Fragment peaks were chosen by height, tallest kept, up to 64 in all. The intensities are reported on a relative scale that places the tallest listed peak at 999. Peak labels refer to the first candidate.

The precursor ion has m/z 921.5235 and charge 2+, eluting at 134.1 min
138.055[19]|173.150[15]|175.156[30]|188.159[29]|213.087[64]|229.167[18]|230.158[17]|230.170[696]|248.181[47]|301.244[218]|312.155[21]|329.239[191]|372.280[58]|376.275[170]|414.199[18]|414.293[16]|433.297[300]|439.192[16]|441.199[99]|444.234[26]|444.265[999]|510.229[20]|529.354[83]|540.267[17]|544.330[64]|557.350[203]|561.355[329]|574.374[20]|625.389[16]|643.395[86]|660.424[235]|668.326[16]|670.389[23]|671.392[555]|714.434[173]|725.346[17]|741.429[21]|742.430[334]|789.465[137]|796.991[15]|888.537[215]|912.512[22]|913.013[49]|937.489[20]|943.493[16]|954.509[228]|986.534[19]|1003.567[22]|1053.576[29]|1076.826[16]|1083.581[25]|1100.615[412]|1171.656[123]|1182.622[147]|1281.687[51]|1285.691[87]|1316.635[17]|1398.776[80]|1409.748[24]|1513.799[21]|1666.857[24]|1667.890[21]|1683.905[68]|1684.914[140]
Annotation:
| m/z | ion |
|---|---|
| 213.087 | int PD |
| 230.170 | intact tag |
| 301.244 | a1 |
| 312.155 | int PDV |
| 329.239 | b1 |
| 376.275 | y1 |
| 414.199 | int DINA |
| 433.297 | y2 |
| 441.199 | int PDVE |
| 444.265 | b2 |
| 529.354 | a3 |
| 540.267 | int PDVEV |
| 544.330 | y3-NH3 |
| 557.350 | b3 |
| 561.355 | y3 |
| 643.395 | y4-NH3 |
| 660.424 | y4 |
| 668.326 | int PDVEVQ |
| 671.392 | b4 |
| 714.434 | a5 |
| 742.430 | b5 |
| 789.465 | y5 |
| 888.537 | y6 |
| 912.512 | precursor-H2O++ |
| 913.013 | precursor-NH3++ |
| 937.489 | b7-NH3 |
| 954.509 | b7 |
| 986.534 | y7-NH3 |
| 1003.567 | y7 |
| 1053.576 | b8 |
| 1083.581 | y8-NH3 |
| 1100.615 | y8 |
| 1171.656 | y9 |
| 1182.622 | b9 |
| 1281.687 | b10 |
| 1285.691 | y10 |
| 1398.776 | y11 |
| 1409.748 | b11 |
| 1513.799 | y12 |
Peptide call: (tmt)-VDINAPDVEVQGK(tmt)
ID confidence: almost certain
Alternatives: -
Molecular formula: C75[13C]8H138N18[15N]2O26
Calculated mass: 1841.0300 Da
Precursor error: +1.3 ppm
Explained intensity: 90%
Protein: Neuroblast differentiation-associated protein AHNAK (AHNAK, Q09666)
Measured neutral mass: 1841.032 Da
Order taken from the database: none

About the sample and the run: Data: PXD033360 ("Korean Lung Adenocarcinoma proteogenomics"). Sample organism: Homo sapiens. Sample details: material: lung tissue; clinical group: never-smoker lung adenocarcinoma without EGFR or ALK alteration; extract: tryptic peptides, high-pH reversed-phase fraction, global proteome; fraction: 6. Digested with trypsin. Note that the data were acquired on Q Exactive with HCD fragmentation.